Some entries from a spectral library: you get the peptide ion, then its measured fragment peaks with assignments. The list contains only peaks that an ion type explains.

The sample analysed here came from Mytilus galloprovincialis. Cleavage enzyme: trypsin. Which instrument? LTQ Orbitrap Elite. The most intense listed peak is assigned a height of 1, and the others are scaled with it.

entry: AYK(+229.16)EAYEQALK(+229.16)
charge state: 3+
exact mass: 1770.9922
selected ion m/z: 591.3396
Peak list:
136.08 1.00 (imm. Y)
230.17 0.64 (cleaved tag)
376.28 0.56 (y1)
489.36 0.43 (y2)
721.41 0.41 (b4)
560.40 0.38 (y3)
207.11 0.29 (a2)
792.44 0.28 (b5)
688.45 0.18 (y4)
693.41 0.16 (a4)
764.45 0.14 (a5)
671.43 0.13 (y4-NH3)
102.05 0.12 (imm. E)
558.35 0.11 (internal-K(+229.16)EA)
817.50 0.11 (y5)
650.37 0.11 (internal-YK(+229.16)E)
521.33 0.10 (internal-YK(+229.16))
487.31 0.09 (internal-K(+229.16)E)
240.10 0.08 (internal-EQ-H2O)
235.11 0.08 (b2)
564.37 0.06 (a3)
265.12 0.06 (internal-YE-CO)
955.51 0.06 (b6)
980.56 0.05 (y6)
927.51 0.05 (a6)
293.11 0.04 (internal-YE)
799.49 0.04 (y5-H2O)
101.07 0.04 (imm. Q)
201.09 0.03 (internal-EA)
459.31 0.03 (internal-K(+229.16)E-CO)
173.09 0.02 (internal-EA-CO)
258.11 0.02 (internal-EQ)
183.08 0.02 (internal-EA-H2O)
364.15 0.02 (internal-EAY)
703.40 0.02 (b4-H2O)
421.17 0.02 (internal-YEQ)
670.44 0.01 (y4-H2O)
329.14 0.01 (internal-EQA)
540.33 0.01 (internal-K(+229.16)EA-H2O)
800.48 0.01 (y5-NH3)
200.10 0.01 (internal-QA)
Assignment confidence: confident, 99%

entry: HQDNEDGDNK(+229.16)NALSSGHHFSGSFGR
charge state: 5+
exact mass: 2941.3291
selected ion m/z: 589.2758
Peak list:
110.07 1.00 (imm. H)
757.36 0.78 (y7)
894.42 0.76 (y8)
230.17 0.74 (cleaved tag)
610.29 0.40 (y6)
495.19 0.30 (b4)
266.12 0.25 (b2)
1262.57 0.23 (y12)
624.24 0.19 (b5)
381.15 0.13 (b3)
120.08 0.12 (imm. F)
175.12 0.12 (y1)
523.26 0.11 (y5)
472.31 0.11 (internal-NK(+229.16))
102.05 0.10 (imm. E)
911.31 0.10 (b8)
167.09 0.09 (internal-GH-CO)
249.10 0.09 (b2-NH3)
257.14 0.09 (internal-HF-CO)
158.09 0.09 (y1-NH3)
369.15 0.09 (internal-SSGH)
285.13 0.09 (internal-HF)
739.27 0.09 (b6)
1382.61 0.07 (b10)
363.14 0.07 (b3-H2O)
1031.48 0.07 (y9)
796.29 0.06 (b7)
893.30 0.05 (b8-H2O)
596.24 0.05 (a5)
607.21 0.05 (b5-NH3)
362.18 0.05 (y3-NH3)
215.11 0.05 (y2-NH3)
282.12 0.05 (internal-SGH)
232.14 0.04 (y2)
586.35 0.04 (internal-NK(+229.16)N)
195.09 0.04 (internal-GH)
186.09 0.04 (internal-NA)
173.06 0.04 (internal-DG)
467.20 0.04 (a4)
1088.51 0.03 (y10)
379.21 0.03 (y3)
478.17 0.03 (b4-NH3)
740.33 0.03 (y7-NH3)
244.09 0.03 (internal-QD)
1175.53 0.03 (y11)
739.35 0.03 (y7-H2O)
145.06 0.03 (internal-SG)
444.31 0.03 (internal-NK(+229.16)-CO)
748.83 0.03 (b11++)
332.15 0.03 (internal-GHH)
644.36 0.03 (internal-GDNK(+229.16))
543.35 0.03 (internal-K(+229.16)NA)
592.29 0.03 (y6-H2O)
466.24 0.02 (y4)
248.11 0.02 (b2-H2O)
1375.65 0.02 (y13)
232.09 0.02 (internal-SSG)
Assignment confidence: confident, 99%